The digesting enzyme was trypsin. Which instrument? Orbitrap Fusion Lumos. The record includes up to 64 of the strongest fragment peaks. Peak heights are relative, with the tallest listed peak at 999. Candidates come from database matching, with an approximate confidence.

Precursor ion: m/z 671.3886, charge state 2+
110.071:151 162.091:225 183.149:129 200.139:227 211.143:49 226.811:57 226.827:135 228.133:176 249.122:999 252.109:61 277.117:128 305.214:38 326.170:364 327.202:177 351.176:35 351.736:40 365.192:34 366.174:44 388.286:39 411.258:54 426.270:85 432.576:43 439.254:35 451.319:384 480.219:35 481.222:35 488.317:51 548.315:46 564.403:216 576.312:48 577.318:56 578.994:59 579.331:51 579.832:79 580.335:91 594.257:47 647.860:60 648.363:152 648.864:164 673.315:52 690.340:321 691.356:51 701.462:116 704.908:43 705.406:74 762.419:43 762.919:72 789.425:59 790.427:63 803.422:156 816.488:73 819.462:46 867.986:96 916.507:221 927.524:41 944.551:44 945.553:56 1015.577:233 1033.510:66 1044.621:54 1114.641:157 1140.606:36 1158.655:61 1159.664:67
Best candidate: NIVVIIPSTTER, probability 70%
Observed mass: 1340.763 Da
Interpreted peaks:
200.139  a2
228.133  b2
327.202  b3
411.258  internal IIPS
426.270  b4
673.315  y6-NH3
690.340  y6
803.422  y7
916.507  y8
1015.577  y9
1114.641  y10